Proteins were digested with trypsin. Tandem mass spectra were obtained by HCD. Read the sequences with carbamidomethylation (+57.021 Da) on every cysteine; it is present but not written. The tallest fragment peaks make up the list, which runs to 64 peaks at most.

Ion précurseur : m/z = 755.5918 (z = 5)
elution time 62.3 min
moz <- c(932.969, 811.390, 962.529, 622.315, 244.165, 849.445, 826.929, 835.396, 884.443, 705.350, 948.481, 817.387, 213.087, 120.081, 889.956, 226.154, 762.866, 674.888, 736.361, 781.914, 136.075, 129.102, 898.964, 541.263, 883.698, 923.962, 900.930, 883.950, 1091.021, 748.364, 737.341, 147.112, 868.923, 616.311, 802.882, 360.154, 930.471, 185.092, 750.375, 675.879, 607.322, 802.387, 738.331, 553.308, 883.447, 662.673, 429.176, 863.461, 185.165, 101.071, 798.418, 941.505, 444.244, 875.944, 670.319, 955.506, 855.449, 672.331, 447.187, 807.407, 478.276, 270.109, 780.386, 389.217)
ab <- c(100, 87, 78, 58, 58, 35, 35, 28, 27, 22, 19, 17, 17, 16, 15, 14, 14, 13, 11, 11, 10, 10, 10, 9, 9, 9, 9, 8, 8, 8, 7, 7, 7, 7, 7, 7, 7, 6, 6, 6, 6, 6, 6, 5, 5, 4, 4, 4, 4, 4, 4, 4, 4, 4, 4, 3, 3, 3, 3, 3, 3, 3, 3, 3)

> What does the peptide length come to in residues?
The peptide is 33 residues long.

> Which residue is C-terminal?
K, lysine.

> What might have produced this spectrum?
1) VLQHEELLPKYPDFSIPDGSCPALGRPLREDPK [0.99]

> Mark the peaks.
y17^2 932.969
b8 962.529
y17^3 622.315
y2 244.165
b7 849.445
y15^2 826.929
y16^2 884.443
int PD 213.087
F immonium 120.081
b15-H2O^2 889.956
y2-H2O 226.154
y12^2 674.888
b6 736.361
b13^2 781.914
Y immonium 136.075
y1-H2O 129.102
b15^2 898.964
y17-H2O^2 923.962
int PKYPDF 748.364
y1 147.112
int PDF 360.154
int PD-CO 185.092
b11^2 675.879
b5 607.322
a2 185.165
Q immonium 101.071
y14^2 798.418
b16^2 955.506
b14^2 855.449
int PDFS 447.187
b4 478.276
int PDG 270.109
int PKY 389.217

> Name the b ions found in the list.
b4, b5, b6, b7, b8, b11, b13, b14, b15 and b16.

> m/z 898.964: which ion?
That peak, m/z 898.964, is b15^2: the first 15 residues (VLQHEELLPKYPDFS), charge 2+.